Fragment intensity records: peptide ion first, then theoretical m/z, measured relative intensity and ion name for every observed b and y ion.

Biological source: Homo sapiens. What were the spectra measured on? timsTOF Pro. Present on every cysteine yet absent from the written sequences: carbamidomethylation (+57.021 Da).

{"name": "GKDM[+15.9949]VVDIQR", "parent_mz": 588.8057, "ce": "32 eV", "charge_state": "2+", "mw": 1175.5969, "peaks": [[301.151, 37, "b3"], [303.178, 30, "y2"], [416.262, 6, "y3"], [448.186, 43, "b4"], [531.289, 62, "y4"], [547.254, 48, "b5"], [630.357, 100, "y5"], [646.323, 44, "b6"], [729.425, 68, "y6"], [761.350, 26, "b7"], [876.461, 22, "y7"], [991.488, 46, "y8"]]}

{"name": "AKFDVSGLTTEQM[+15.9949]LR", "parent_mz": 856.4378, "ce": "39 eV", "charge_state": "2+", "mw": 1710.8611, "peaks": [[288.203, 100, "y2"], [347.208, 38, "b3"], [462.235, 37, "b4"], [561.303, 50, "b5"], [563.297, 49, "y4"], [648.335, 27, "b6"], [705.357, 22, "b7"], [793.387, 41, "y6"], [818.441, 36, "b8"], [894.435, 36, "y7"], [1007.519, 58, "y8"], [1064.541, 33, "y9"], [1149.579, 23, "b11"], [1151.573, 53, "y10"], [1250.641, 11, "y11"]]}

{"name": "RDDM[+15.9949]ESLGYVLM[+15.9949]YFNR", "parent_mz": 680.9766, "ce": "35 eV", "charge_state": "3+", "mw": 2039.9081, "peaks": [[289.162, 43, "y2"], [300.150, 100, "y4 2+"], [387.162, 37, "b3"], [436.230, 60, "y3"], [460.693, 81, "b8 2+"], [534.198, 38, "b4"], [542.224, 69, "b9 2+"], [599.294, 94, "y4"], [663.240, 75, "b5"], [721.818, 79, "b12 2+"], [746.329, 45, "y5"], [750.272, 24, "b6"], [859.413, 64, "y6"], [863.356, 37, "b7"], [920.378, 76, "b8"], [958.482, 74, "y7"], [1083.441, 37, "b9"], [1182.510, 19, "b10"]]}

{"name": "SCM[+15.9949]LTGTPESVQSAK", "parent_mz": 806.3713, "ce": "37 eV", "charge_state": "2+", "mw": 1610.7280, "peaks": [[248.070, 33, "b2"], [305.182, 20, "y3"], [395.105, 32, "b3"], [433.241, 41, "y4"], [508.189, 63, "b4"], [532.309, 4, "y5"], [609.237, 39, "b5"], [619.341, 44, "y6"], [666.259, 22, "b6"], [748.384, 4, "y7"], [767.306, 23, "b7"], [845.436, 100, "y8"], [946.484, 4, "y9"], [1003.505, 28, "y10"], [1104.553, 22, "y11"], [1217.637, 4, "y12"], [1465.630, 21, "b14"]]}

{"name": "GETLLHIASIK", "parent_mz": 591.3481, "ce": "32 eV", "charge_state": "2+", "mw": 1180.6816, "peaks": [[260.197, 34, "y2"], [288.119, 38, "b3"], [347.229, 11, "y3"], [401.203, 22, "b4"], [418.266, 44, "y4"], [514.287, 51, "b5"], [531.350, 88, "y5"], [651.346, 41, "b6"], [668.409, 67, "y6"], [764.430, 30, "b7"], [781.493, 100, "y7"], [835.467, 17, "b8"], [894.577, 22, "y8"], [922.499, 6, "b9"], [995.625, 59, "y9"]]}

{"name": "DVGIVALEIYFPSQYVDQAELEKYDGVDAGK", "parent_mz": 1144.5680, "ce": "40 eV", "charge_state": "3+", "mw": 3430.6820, "peaks": [[385.208, 68, "b4"], [484.277, 96, "b5"], [555.314, 67, "b6"], [668.398, 61, "b7"], [797.440, 56, "b8"], [910.524, 36, "b9"], [1073.588, 37, "b10"], [1106.524, 100, "y20 2+"], [1261.590, 62, "y22 2+"], [1318.132, 95, "y23 2+"], [1439.195, 12, "y25 2+"]]}

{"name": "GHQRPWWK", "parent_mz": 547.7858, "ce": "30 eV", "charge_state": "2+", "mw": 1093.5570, "peaks": [[323.146, 84, "b3"], [333.192, 57, "y2"], [519.271, 46, "y3"], [616.324, 25, "y4"], [762.379, 100, "b6"], [900.484, 82, "y6"], [948.459, 70, "b7"]]}

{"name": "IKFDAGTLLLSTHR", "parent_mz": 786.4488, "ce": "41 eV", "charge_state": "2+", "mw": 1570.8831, "peaks": [[389.255, 95, "b3"], [413.226, 89, "y3"], [500.258, 77, "y4"], [504.282, 33, "b4"], [575.319, 41, "b5"], [613.342, 35, "y5"], [632.340, 100, "b6"], [726.426, 64, "y6"], [839.510, 45, "y7"], [940.557, 29, "y8"], [959.556, 64, "b9"], [997.579, 64, "y9"], [1183.643, 49, "y11"], [1330.711, 37, "y12"]]}

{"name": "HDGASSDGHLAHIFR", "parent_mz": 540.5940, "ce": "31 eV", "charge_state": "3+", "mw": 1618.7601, "peaks": [[322.187, 36, "y2"], [335.625, 65, "b7 2+"], [432.665, 55, "b9 2+"], [435.271, 60, "y3"], [447.259, 71, "y7 2+"], [475.770, 40, "y8 2+"], [489.207, 48, "b10 2+"], [524.726, 100, "b11 2+"], [533.283, 72, "y9 2+"], [572.330, 73, "y4"], [620.315, 53, "y11 2+"], [643.367, 82, "y5"], [649.797, 86, "b13 2+"], [670.243, 72, "b7"], [684.344, 51, "y13 2+"], [727.264, 55, "b8"], [741.858, 84, "y14 2+"], [756.452, 78, "y6"], [864.323, 49, "b9"], [893.510, 35, "y7"], [950.532, 39, "y8"], [977.407, 27, "b10"], [1048.444, 10, "b11"], [1065.559, 30, "y9"], [1152.591, 62, "y10"], [1239.623, 55, "y11"]]}